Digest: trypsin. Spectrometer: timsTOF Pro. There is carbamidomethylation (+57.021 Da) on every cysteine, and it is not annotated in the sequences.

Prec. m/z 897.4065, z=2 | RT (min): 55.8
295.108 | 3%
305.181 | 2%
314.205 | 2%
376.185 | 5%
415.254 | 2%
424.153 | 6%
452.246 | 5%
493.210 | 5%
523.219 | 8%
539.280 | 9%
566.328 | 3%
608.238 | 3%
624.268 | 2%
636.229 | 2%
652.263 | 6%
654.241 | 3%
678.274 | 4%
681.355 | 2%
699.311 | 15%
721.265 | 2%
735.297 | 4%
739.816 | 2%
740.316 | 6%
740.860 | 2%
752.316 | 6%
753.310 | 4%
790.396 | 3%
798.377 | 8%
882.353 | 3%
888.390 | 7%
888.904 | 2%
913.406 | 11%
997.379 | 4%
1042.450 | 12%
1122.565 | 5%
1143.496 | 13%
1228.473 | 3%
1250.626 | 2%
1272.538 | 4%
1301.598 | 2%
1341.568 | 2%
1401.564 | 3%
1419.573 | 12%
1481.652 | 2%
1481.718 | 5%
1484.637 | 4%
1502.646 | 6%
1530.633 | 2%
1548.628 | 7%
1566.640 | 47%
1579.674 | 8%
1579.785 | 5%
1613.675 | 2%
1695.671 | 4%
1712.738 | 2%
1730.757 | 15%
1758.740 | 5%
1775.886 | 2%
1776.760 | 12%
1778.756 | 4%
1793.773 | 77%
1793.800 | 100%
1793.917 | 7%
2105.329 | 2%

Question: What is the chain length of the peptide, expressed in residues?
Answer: Its length is 15 residues.

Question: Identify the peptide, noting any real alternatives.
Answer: VEFM[Oxidation]KTEDVCSFASK
Reliability: confident

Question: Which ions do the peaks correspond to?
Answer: 305.181 y3, 376.185 b3, 452.246 y4, 523.219 b4, 539.280 y5, 699.311 y6, 798.377 y7, 913.406 y8, 1042.450 y9, 1143.496 y10, 1793.800 parent

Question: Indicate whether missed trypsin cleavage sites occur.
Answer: Cleavage did not occur after K5; the total is 1.

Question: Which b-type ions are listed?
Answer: b3 and b4.

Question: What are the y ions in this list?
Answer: y3, y4, y5, y6, y7, y8, y9 and y10.